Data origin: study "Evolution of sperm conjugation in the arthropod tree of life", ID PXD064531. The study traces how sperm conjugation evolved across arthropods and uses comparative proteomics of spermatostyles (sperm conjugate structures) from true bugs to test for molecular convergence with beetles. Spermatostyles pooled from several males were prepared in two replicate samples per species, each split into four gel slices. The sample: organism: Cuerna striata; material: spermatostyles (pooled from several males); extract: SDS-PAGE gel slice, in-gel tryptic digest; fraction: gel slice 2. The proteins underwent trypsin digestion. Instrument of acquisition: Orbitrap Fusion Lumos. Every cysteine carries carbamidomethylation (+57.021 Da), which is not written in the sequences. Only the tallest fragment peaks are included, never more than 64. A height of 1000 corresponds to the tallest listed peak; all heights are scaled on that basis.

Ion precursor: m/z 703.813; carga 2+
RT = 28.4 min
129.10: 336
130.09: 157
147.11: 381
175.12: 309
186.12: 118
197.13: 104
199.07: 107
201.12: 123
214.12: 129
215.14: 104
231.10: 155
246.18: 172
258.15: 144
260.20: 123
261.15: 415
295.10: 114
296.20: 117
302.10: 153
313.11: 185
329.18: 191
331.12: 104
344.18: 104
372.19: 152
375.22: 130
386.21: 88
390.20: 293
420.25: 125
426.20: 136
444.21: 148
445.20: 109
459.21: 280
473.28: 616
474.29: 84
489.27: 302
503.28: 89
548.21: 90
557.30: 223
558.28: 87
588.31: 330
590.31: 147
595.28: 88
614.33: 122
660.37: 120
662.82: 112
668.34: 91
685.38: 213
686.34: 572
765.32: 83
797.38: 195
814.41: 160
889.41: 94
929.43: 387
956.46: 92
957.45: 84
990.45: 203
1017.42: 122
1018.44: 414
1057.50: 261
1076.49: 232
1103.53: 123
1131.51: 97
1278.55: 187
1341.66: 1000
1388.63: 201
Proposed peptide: ESNFDQEHSSVK (99%)
Mods: none; Molecular formula: C58H87N17O24; Calculated monoisotopic mass: 1405.6110 Da; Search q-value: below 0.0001; Source protein: Uncharacterized protein (g.40246, A0A1B6GFT0); Location: 166-177
Identified fragments: 129.10 [y1-18]; 130.09 [y1-17]; 147.11 [y1]; 199.07 [b2-18]; 246.18 [y2]; 313.11 [b3-18]; 331.12 [b3]; 420.25 [y4]; 557.30 [y5]; 668.34 [y6-18]; 686.34 [y6]; 797.38 [y7-17]; 814.41 [y7]; 929.43 [y8]; 1076.49 [y9]